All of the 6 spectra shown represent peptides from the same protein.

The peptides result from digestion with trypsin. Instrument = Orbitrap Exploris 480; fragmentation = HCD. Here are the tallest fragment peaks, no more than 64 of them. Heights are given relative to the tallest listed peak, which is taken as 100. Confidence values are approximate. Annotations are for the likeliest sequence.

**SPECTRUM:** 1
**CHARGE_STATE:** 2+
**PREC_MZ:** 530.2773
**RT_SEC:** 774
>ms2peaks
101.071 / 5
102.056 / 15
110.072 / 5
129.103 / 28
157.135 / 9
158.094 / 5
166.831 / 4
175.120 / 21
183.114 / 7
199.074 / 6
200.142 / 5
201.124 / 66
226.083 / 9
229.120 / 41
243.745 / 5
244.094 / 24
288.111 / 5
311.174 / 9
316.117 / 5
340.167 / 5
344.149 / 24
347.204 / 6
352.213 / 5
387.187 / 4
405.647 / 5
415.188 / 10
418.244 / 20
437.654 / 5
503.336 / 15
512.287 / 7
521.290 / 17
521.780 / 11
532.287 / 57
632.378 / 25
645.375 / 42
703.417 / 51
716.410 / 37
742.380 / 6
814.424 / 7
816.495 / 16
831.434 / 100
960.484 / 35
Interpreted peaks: y3 (347.204), y4 (418.244), y5 (532.287), y6 (645.375), y7 (716.410), y8 (831.434), y9 (960.484), b2 (229.120), b3 (344.149), b4 (415.188), y8-17 (814.424), a2 (201.124), a4 (387.187), int. EDA (316.117), imm(E) (102.056)
Putative peptide: VEDALNATRA
ID confidence: confident

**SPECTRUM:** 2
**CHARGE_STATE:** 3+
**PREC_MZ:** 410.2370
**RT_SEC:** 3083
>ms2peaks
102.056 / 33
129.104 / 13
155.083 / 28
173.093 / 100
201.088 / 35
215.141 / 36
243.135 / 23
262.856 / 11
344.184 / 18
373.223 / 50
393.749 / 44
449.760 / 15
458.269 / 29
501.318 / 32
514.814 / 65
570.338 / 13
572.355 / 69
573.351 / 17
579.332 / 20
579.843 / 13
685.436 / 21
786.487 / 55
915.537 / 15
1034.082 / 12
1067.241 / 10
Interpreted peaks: y3 (373.223), y4 (501.318), y5 (572.355), y6 (685.436), y7 (786.487), y7^2 (393.749), y8 (915.537), y8^2 (458.269), y9^2 (514.814), y10^2 (579.332), b2 (201.088), y8-17^2 (449.760), a2 (173.093), int. TL (215.141), int. EL (243.135), int. LET (344.184), imm(E) (102.056)
Putative peptide: AELETLAKPTR
ID confidence: confident

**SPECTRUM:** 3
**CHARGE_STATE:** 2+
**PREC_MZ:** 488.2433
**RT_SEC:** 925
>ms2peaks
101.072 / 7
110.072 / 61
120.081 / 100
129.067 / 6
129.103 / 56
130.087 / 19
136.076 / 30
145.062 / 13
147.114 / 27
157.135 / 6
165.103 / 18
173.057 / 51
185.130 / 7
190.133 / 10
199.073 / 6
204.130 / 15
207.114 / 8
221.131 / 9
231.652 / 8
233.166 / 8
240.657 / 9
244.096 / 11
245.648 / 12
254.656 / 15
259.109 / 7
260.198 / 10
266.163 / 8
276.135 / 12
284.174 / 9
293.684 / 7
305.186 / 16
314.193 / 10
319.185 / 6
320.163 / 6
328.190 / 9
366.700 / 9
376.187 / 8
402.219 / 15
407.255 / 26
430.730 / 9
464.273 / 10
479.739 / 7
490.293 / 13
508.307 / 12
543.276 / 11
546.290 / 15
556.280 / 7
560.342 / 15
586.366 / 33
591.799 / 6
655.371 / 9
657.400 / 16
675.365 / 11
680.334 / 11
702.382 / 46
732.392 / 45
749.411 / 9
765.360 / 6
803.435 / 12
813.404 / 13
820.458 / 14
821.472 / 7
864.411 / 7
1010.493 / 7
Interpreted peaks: y1 (147.114), y2 (260.198), y5 (560.342), y6 (675.365), y7 (732.392), y7^2 (366.700), y8 (803.435), y8^2 (402.219), y9^2 (430.730), b2 (173.057), b3 (244.096), y1-18 (129.103), y1-17 (130.087), a2 (145.062)
Putative peptide: DGAGDGDKIK
ID confidence: confident

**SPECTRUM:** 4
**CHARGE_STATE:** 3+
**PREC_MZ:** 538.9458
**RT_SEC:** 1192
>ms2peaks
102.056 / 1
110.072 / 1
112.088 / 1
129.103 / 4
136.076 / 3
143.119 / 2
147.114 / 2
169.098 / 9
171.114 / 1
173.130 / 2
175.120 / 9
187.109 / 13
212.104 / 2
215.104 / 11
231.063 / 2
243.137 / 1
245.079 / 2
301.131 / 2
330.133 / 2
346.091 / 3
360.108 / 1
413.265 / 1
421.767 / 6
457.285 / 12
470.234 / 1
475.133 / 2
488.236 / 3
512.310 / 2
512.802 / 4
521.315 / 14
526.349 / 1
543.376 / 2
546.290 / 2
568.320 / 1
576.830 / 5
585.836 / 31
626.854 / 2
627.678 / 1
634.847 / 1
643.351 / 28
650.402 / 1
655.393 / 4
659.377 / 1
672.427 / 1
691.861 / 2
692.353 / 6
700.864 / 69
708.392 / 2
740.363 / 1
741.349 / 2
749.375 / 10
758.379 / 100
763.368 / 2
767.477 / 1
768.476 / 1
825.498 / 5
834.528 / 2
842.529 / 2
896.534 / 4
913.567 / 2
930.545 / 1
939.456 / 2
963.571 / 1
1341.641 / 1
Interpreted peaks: y1 (175.120), y4 (543.376), y7 (842.529), y7^2 (421.767), y8 (913.567), y8^2 (457.285), y9^2 (521.315), y10^2 (585.836), y11^2 (643.351), y12^2 (700.864), y13^2 (758.379), b2 (215.104), b3 (330.133), y3-17 (413.265), y4-17 (526.349), y5-17 (655.393), y6-17 (768.476), y7-17 (825.498), y8-17 (896.534), y9-18^2 (512.310), y9-17^2 (512.802), y10-18^2 (576.830), y12-18^2 (691.861), y12-17^2 (692.353), y13-18^2 (749.375), a2 (187.109), int. GI-28 (143.119), int. GI (171.114), int. DD (231.063), int. IE (243.137), int. DE (245.079), int. DDD (346.091), int. DDE (360.108), int. DDDE (475.133), imm(E) (102.056), imm(R-17) (112.088)
Putative peptide: VDDDEQAGIEIVRR
ID confidence: confident

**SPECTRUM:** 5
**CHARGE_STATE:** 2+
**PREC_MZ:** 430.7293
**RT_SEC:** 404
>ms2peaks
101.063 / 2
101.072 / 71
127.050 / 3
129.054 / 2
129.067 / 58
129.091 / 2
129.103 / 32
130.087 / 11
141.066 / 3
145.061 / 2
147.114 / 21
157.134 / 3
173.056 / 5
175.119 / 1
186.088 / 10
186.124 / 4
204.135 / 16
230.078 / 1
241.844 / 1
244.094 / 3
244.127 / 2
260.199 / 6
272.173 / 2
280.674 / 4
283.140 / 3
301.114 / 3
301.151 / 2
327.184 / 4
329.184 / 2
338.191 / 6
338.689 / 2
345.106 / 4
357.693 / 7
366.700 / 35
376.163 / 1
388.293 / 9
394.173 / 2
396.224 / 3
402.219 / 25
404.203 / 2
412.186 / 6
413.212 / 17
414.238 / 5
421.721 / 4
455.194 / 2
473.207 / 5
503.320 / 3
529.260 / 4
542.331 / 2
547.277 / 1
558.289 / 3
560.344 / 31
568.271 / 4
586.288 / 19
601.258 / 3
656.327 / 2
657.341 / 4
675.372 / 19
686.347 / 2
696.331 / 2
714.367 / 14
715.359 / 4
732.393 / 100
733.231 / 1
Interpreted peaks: y1 (147.114), y2 (260.199), y3 (388.293), y4 (503.320), y5 (560.344), y5^2 (280.674), y6 (675.372), y6^2 (338.191), y7 (732.393), y7^2 (366.700), y8^2 (402.219), b2 (129.067), b3 (186.088), b4 (301.114), b7 (601.258), y1-18 (129.103), y1-17 (130.087), y5-18 (542.331), y6-18^2 (329.184), y7-17 (715.359), y7-18^2 (357.693), b8-18 (696.331), a2 (101.072), precursor-18^2 (421.721), int. GD-28 (145.061), int. GD (173.056), int. GDG (230.078), int. AGD (244.094), int. GDK (301.151), int. GDGD (345.106), int. GDKI (414.238)
Putative peptide: GAGDGDKIK
ID confidence: confident

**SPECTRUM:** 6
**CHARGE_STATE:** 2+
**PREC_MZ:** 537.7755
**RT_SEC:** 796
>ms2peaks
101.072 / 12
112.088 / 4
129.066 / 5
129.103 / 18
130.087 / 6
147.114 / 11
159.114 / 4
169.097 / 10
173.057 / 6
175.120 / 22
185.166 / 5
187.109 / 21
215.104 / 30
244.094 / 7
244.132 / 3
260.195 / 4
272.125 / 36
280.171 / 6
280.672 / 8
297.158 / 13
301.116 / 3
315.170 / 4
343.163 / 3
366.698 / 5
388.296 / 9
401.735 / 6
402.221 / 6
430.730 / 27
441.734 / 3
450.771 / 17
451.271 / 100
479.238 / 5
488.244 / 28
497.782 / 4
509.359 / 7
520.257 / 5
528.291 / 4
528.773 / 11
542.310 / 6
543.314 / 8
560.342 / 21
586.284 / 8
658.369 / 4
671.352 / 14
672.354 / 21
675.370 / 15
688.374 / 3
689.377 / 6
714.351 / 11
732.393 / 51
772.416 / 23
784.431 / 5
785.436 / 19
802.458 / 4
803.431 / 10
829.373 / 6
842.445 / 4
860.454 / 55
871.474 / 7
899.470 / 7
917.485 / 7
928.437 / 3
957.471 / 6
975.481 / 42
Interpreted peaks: y1 (147.114), y2 (260.195), y3 (388.296), y5 (560.342), y5^2 (280.672), y6 (675.370), y7 (732.393), y7^2 (366.698), y8 (803.431), y8^2 (402.221), y9 (860.454), y9^2 (430.730), y10 (975.481), y10^2 (488.244), b2 (215.104), b3 (272.125), b4 (343.163), b10 (928.437), y1-18 (129.103), y1-17 (130.087), y5-17 (543.314), y9-18 (842.445), y10-18 (957.471), y10-18^2 (479.238), a2 (187.109), a3 (244.132), a4 (315.170), precursor-18^2 (528.773), int. GA-28 (101.072), int. GA (129.066), int. DG (173.057), int. DGA (244.094), int. DGAG (301.116)
Putative peptide: VDGAGDGDKIK
ID confidence: confident

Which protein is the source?
Chaperonin GroEL (groL, A0A4V0YRB5, Solidesulfovibrio carbinolicus).

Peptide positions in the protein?
AELETLAKPTR (129-139), VDGAGDGDKIK (333-343), DGAGDGDKIK (334-343), GAGDGDKIK (335-343), VEDALNATRA (396-405), VDDDEQAGIEIVRR (432-445).

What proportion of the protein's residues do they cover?
8%, that is 46 of 546 residues.